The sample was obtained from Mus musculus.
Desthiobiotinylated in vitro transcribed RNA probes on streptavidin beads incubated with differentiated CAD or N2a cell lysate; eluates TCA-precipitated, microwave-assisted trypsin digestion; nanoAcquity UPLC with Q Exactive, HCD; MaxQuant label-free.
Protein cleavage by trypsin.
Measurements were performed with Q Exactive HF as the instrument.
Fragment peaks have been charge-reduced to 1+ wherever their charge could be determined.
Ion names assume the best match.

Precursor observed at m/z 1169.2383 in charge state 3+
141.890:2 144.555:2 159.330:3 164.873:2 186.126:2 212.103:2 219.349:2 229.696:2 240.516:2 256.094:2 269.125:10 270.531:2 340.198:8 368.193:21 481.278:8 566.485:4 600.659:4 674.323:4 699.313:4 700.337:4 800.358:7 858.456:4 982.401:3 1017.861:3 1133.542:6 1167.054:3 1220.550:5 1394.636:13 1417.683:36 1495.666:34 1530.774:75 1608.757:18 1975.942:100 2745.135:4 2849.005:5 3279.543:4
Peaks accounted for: 212.103 int. PN, 256.094 b3-H2O, 269.125 int. PNG, 368.193 int. PNGV, 481.278 int. PNGVI, 699.313 y6, 700.337 b14-H2O^2, 800.358 y7, 1133.542 y10, 1220.550 y11, 1394.636 y13, 1417.683 b14, 1495.666 y14, 1530.774 b15, 1608.757 y15, 1975.942 y19
First choice: SGETQAVDKTDTIAIPNGVITSSSGYITNGYMSK (0.90)
Formula: C149H241N39O56S | Monoisotopic mass: 3504.6930 Da | Precursor mass error: +0.0 ppm | Intensity explained: 84% | Cleavages seen: 9 of 33 | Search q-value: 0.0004 | Source protein: FMR1-interacting protein NUFIP2 (Nufip2, Q5F2E7) | Location: 173-206 | Order not fixed by the main ion series: S1-A14, P16-V19, G25-I27, N29-K34